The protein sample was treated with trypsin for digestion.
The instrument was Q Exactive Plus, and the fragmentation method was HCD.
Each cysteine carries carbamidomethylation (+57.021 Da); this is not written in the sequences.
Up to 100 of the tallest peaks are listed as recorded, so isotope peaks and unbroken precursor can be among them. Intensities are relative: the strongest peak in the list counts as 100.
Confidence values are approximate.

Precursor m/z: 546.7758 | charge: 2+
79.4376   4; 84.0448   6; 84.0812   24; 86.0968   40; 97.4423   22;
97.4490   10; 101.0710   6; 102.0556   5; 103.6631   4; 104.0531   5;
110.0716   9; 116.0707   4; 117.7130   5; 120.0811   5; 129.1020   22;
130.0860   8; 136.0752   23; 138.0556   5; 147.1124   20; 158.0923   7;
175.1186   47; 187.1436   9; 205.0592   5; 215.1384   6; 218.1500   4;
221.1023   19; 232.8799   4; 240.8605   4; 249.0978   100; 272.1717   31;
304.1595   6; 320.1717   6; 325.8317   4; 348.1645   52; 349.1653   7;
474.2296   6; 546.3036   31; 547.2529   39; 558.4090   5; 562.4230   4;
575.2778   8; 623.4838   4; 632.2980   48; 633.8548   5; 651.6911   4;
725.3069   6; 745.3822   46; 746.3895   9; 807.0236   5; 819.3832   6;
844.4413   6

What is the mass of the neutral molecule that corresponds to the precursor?
The m/z less the proton mass (1.00728), all multiplied by 2, is 1091.537 Da.

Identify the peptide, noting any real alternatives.
(pyro)-QHVLGTSPDR
Confidence: 99%
Runners-up: -

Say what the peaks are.
a1 = 84.04 | immonium L/I = 86.10 | immonium Q = 101.07 | immonium H = 110.07 | y1-NH3 = 158.09 | y1 = 175.12 | a2 = 221.10 | b2 = 249.10 | a3 = 320.17 | b3 = 348.16 | b3 13C = 349.17 | y4 = 474.23 | y5 = 575.28 | y6 = 632.30 | y7 = 745.38 | y7 13C = 746.39

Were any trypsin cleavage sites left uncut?
Missed cleavages: none.